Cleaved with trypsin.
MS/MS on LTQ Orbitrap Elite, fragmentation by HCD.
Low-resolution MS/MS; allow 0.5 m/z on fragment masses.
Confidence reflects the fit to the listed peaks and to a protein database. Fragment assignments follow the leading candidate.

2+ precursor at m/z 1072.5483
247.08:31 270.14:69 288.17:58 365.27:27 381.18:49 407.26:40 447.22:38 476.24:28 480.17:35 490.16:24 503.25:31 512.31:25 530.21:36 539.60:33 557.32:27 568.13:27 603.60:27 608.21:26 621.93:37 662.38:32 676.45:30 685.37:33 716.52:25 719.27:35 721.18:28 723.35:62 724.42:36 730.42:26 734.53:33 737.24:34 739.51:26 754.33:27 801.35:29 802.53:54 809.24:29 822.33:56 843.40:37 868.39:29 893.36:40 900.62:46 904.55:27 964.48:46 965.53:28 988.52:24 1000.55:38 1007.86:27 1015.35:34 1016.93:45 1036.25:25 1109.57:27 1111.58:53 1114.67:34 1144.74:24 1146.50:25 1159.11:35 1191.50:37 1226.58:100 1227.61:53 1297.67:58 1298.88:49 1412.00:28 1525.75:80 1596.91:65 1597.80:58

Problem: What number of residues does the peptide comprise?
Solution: The peptide is 20 residues long.

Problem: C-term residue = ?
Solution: Residue: lysine (K).

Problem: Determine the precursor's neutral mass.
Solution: The expression (m/z − 1.00728) × 2 evaluates to 2143.082 Da.

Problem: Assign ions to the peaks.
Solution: y3 (381.18); y4 (480.17); y6 (723.35); y7 (822.33); y8 (893.36); y9 (964.48); y10 (1111.58); y11 (1226.58); y12 (1297.67); y14 (1525.75); y15 (1596.91); b3 (288.17); y14-H2O++ (754.33); b3-H2O (270.14); b5-H2O (530.21); a4 (407.26); y6 iso1 (724.42); y9 iso1 (965.53); y11 iso1 (1227.61); y15 iso1 (1597.80)

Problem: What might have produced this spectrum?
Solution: TSVFLADLADFAAVNEVYAK
ID confidence: firm, 99%
Runners-up: none